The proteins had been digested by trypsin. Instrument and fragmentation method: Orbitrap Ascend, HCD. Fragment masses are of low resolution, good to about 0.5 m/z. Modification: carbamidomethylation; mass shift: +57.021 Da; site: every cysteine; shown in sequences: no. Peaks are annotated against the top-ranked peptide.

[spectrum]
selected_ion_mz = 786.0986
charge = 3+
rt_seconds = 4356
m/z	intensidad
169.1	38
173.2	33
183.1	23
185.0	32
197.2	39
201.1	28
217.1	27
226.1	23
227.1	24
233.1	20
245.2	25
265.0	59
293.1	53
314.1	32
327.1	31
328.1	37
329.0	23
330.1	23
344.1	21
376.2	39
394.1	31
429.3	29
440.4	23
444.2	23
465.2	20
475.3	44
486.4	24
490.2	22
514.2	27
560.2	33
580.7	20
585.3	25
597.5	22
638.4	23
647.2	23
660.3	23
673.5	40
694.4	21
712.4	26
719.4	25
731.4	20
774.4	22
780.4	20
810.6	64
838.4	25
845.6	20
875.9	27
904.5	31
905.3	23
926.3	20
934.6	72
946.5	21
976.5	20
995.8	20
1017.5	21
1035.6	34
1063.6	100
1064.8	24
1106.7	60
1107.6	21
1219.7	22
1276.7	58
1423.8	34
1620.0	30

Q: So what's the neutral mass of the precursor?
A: M = (m/z − 1.00728) × 3 = 2355.274 Da.

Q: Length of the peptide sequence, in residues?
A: Residue count: 21.

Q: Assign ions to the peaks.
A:
a2	265.0
b2	293.1
b3-H2O	376.2
b3	394.1
y4	440.4
a4	465.2
b4-H2O or y13³⁺	475.3
b10-H2O²⁺	560.2
b6-H2O	719.4
precursor-H2O³⁺	780.4
y15²⁺	810.6
y16²⁺	875.9
y8	934.6
y9-H2O	1017.5
y9	1035.6
y10	1106.7
y10 isotope	1107.6
y11	1219.7
y12	1276.7
y13	1423.8
y15	1620.0

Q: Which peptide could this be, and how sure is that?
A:
- YETVIMPVFGIATPFHIATIK(+8.01)	secure

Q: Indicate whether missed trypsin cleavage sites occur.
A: None.

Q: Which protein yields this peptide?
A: FACT complex subunit SPT16 (SUPT16H, Q9Y5B9), residues 535 to 555.

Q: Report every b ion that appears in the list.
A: b2 and b3.

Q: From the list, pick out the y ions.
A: y4, y8, y9, y10, y11, y12, y13, y15 and y16.